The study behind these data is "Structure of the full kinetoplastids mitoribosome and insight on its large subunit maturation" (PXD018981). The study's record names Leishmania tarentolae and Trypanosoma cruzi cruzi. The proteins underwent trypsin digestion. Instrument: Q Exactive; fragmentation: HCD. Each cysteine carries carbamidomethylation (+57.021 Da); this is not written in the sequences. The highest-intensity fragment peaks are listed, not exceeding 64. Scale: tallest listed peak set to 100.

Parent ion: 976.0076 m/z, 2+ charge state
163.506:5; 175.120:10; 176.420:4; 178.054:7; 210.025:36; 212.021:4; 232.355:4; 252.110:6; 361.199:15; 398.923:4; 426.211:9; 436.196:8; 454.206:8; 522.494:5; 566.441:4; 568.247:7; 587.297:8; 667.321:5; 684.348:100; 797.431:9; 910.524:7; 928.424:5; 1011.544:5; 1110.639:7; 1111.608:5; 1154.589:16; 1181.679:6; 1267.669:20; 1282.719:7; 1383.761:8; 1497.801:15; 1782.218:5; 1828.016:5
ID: AASSHNTTASLLLPPEWR
Reliability: confident
PTMs: none
Chemical formula: C86H135N25O27
Calculated monoisotopic mass: 1949.9959 Da
Error: +2.4 ppm
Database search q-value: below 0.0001
Organism: Leishmania tarentolae
Precursor neutral mass: 1950.001 Da
Order not shown by the fragments: A1-H5, P15-E16
Fragment matches: 175.12 (y1) | 252.11 (int(HN)) | 361.20 (y2) | 426.21 (a5) | 436.20 (b5-H2O) | 454.21 (b5) | 568.25 (b6) | 587.30 (y4) | 667.32 (y5-NH3) | 684.35 (y5) | 797.43 (y6) | 910.52 (y7) | 928.42 (b10) | 1110.64 (y9) | 1154.59 (b12) | 1181.68 (y10) | 1267.67 (b13) | 1282.72 (y11) | 1383.76 (y12) | 1497.80 (y13)